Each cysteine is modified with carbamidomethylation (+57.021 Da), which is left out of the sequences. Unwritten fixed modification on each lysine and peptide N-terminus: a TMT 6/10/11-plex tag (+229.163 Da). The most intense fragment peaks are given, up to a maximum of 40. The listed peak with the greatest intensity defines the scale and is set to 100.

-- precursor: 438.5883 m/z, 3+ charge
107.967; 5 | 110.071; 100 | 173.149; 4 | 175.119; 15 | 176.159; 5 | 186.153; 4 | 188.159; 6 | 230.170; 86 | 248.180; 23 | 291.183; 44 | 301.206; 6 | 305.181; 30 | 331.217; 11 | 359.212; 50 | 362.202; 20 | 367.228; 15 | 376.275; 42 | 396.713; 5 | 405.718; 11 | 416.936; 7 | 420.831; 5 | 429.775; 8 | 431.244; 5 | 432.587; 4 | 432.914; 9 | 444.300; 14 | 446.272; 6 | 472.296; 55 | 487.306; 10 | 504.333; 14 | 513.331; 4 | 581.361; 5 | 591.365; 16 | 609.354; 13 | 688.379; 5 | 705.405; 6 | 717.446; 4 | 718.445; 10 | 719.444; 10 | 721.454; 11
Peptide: ELHNSQK 0.99
Mods: only the fixed ones
Elemental formula: C51[13C]8H98N14[15N]2O17
Calculated mass: 1312.7505 Da
Error: -5.6 ppm
Share of listed intensity explained: 72%
From protein: Sarcolemmal membrane-associated protein (Slmap, Q3URD3)
Organism: Mus musculus
Neutral mass: 1312.743 Da
Residues whose order the peaks leave open: none
Fragment annotation:
376.275: y1
504.333: y2
591.365: y3
705.405: y4
359.212: b1
472.296: b2
609.354: b3
305.181: b3^2+
362.202: b4^2+
405.718: b5^2+
487.306: y2-NH3
688.379: y4-NH3
396.713: b5-H2O^2+
331.217: a1
444.300: a2
581.361: a3
432.587: precursor-H2O^3+
432.914: precursor-NH3^3+
110.071: imm H
230.170: tag ion

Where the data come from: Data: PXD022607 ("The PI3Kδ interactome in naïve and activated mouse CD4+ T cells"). In terms of species, the sample is from Mus musculus. Sample details: material: CD4+ T cell blasts; extract: streptavidin affinity purification; mixed: p110δ-AviTag vs control pull-down, unstimulated vs TCR-stimulated. The protease used was trypsin. Mass spectrometer: Q Exactive Plus. Fragmentation method: HCD.